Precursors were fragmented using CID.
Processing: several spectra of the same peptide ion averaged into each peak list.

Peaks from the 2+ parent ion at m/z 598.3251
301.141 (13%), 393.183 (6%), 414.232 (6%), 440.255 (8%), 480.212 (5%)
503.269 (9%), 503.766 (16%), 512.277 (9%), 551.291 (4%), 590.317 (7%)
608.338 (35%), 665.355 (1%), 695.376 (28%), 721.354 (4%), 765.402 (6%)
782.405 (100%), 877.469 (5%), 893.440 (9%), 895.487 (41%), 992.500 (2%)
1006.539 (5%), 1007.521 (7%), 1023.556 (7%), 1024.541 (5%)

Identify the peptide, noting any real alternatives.
1. TAQISSPAHVGK (very strong)

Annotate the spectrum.
* 301.141 = b3
* 393.183 = int SPAH
* 414.232 = b4
* 440.255 = y4
* 503.269 = y10-H2O++
* 503.766 = y10-NH3++
* 512.277 = y10++
* 608.338 = y6
* 695.376 = y7
* 782.405 = y8
* 877.469 = y9-H2O
* 893.440 = b9
* 895.487 = y9
* 992.500 = b10
* 1023.556 = y10

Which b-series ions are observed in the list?
b3, b4, b9 and b10.

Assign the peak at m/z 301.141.
m/z 301.141 represents b3, namely the first 3 residues (TAQ), charge 1+.

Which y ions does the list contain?
y4, y6, y7, y8, y9 and y10.